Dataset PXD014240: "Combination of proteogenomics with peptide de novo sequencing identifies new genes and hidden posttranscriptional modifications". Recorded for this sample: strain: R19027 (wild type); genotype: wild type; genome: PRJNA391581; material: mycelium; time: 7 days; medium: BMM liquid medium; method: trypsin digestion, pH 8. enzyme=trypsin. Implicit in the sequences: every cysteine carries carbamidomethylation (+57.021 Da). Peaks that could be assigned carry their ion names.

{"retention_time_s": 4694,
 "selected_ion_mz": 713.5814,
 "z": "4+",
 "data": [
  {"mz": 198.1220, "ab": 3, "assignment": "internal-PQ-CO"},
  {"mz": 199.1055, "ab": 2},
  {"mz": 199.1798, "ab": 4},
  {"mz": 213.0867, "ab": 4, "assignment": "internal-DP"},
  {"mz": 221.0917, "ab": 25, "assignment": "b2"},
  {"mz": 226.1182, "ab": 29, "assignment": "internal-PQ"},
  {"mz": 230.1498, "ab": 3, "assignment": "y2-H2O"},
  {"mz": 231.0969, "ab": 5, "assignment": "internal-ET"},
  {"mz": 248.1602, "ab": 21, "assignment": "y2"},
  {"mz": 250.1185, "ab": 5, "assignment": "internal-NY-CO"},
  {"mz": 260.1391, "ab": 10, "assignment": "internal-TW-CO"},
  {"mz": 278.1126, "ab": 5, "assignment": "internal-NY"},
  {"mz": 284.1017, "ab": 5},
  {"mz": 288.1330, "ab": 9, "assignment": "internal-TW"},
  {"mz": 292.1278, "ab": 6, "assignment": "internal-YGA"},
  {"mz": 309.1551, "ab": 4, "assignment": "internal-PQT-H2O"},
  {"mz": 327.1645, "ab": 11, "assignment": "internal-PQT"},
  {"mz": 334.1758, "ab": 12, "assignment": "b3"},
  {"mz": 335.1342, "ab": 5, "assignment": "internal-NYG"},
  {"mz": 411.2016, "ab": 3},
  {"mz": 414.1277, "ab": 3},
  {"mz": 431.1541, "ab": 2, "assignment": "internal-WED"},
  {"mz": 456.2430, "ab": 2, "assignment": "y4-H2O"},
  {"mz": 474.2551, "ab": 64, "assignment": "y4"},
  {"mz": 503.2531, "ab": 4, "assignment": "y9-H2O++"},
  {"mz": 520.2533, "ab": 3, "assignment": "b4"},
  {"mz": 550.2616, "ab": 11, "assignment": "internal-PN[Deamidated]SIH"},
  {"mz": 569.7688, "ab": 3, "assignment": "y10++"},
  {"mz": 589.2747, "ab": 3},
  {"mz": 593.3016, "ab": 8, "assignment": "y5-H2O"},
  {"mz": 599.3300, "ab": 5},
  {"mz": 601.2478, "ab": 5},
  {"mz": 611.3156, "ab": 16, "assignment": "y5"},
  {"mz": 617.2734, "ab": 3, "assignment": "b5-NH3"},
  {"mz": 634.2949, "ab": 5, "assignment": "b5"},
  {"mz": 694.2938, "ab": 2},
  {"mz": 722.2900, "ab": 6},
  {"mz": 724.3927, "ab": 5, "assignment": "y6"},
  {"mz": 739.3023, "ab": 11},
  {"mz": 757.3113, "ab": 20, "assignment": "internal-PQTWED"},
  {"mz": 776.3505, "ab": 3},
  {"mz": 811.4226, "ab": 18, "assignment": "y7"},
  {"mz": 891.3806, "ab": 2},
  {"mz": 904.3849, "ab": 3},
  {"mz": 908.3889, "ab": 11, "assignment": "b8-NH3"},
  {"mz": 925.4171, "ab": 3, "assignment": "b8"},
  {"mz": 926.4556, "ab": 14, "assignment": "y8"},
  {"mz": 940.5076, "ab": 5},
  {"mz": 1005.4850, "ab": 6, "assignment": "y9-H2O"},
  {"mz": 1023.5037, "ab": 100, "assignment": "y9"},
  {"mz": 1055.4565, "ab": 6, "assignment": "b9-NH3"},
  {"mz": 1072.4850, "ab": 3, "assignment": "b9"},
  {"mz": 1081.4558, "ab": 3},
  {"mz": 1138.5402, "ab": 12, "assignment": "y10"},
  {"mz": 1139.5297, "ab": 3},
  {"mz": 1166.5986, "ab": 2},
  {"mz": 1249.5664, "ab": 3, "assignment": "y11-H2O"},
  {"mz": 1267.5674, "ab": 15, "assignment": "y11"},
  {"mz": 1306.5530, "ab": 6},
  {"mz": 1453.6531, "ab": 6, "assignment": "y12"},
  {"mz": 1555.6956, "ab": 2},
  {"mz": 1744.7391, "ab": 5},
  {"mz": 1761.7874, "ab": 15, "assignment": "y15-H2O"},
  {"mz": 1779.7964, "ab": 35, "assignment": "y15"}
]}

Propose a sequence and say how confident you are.
GYLWNYGAFPQTWEDPN[Deamidated]SIHPETK
Est. probability: 99%

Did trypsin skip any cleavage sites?
Missed cleavages: none.

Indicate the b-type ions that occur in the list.
b2, b3, b4, b5, b8 and b9.

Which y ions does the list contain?
y2, y4, y5, y6, y7, y8, y9, y10, y11, y12 and y15.